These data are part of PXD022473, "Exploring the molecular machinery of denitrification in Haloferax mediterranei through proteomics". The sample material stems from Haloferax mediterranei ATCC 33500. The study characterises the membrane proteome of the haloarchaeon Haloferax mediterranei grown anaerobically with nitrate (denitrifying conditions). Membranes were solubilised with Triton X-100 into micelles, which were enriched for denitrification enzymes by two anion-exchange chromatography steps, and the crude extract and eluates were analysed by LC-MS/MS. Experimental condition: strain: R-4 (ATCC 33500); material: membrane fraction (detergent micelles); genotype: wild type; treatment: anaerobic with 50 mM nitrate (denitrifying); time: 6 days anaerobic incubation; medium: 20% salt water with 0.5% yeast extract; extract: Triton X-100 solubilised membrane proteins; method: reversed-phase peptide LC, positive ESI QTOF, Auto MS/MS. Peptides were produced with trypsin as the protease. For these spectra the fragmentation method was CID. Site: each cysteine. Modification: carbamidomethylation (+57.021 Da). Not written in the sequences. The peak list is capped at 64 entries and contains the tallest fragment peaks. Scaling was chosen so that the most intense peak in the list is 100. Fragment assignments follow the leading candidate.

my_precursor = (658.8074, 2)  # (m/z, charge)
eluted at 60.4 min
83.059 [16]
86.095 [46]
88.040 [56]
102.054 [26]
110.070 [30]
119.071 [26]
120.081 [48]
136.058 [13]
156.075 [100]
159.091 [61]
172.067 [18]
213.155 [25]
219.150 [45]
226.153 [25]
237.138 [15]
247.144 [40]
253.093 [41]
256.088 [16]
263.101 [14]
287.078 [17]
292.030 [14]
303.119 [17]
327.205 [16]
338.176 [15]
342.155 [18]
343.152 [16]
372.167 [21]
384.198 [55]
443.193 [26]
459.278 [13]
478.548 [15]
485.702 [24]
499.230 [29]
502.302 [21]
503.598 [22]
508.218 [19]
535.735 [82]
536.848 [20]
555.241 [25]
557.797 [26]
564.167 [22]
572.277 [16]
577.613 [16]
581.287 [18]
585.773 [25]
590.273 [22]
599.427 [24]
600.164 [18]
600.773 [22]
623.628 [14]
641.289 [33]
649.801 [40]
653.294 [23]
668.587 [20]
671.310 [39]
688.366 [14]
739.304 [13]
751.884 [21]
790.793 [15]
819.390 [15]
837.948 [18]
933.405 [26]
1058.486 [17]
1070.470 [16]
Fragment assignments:
y(1) 156.075
y(8)^2 535.735
imm. W 159.091
imm. D 88.040
b(3) 384.198
imm. F 120.081
a(2) 219.150
b(2) 247.144
precursor-H2O^2 649.801
y(5) 671.310
imm. H 110.070
b(4) 499.230
y(3) 443.193
imm. E 102.054
y(7) 933.405
y(5)-H2O 653.294
y(2) 342.155
b(9)-H2O^2 572.277
y(8) 1070.470
Peptide matches:
#1 FVHDFVETWH (high, 98%)
Formula: C64H81N15O16
Calculated monoisotopic mass: 1315.5986 Da
Precursor mass error: +1.3 ppm
Matched intensity: 46%
Bond coverage: 7 of 9
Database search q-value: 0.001
Protein match: Catalase-peroxidase (perA, I3R5Q4)
Species: Haloferax mediterranei
Neutral mass: 1315.600 Da
Peptide ends: one end was not made by the enzyme